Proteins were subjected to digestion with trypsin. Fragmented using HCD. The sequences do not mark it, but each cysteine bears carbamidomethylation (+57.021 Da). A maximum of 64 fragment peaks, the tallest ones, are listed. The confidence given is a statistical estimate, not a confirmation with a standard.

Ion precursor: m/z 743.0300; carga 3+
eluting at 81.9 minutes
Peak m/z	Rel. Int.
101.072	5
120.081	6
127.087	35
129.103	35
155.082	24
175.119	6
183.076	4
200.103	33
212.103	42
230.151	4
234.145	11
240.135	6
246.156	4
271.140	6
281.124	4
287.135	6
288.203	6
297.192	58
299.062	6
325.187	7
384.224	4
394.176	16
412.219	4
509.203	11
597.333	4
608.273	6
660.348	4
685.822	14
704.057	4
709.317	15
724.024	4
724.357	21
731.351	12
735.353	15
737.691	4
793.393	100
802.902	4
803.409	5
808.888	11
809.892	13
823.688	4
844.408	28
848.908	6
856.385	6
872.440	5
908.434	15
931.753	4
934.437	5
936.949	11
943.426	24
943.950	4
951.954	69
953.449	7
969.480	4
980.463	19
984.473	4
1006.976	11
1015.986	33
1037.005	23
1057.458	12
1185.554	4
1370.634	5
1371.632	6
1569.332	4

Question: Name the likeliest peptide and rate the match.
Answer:
1. GPGLSQAFVGQKNSFTVDCSK 99%

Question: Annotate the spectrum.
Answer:
101.072	Imm-Q
120.081	Imm-F
127.087	a2
129.103	y1-H2O
155.082	b2
200.103	int(QA)
212.103	b3
234.145	y2
287.135	int(SQA)
297.192	a4
325.187	b4
384.224	a5
394.176	y3
412.219	b5
509.203	y4
608.273	y5
685.822	y12 2+
709.317	y6
724.024	y20 3+
735.353	y13 2+
808.888	y14 2+
844.408	y15 2+
856.385	y7
908.434	y16 2+
943.426	y8
951.954	y17 2+
1037.005	y19 2+
1057.458	y9
1185.554	y10
1370.634	y12
1371.632	y12 isotope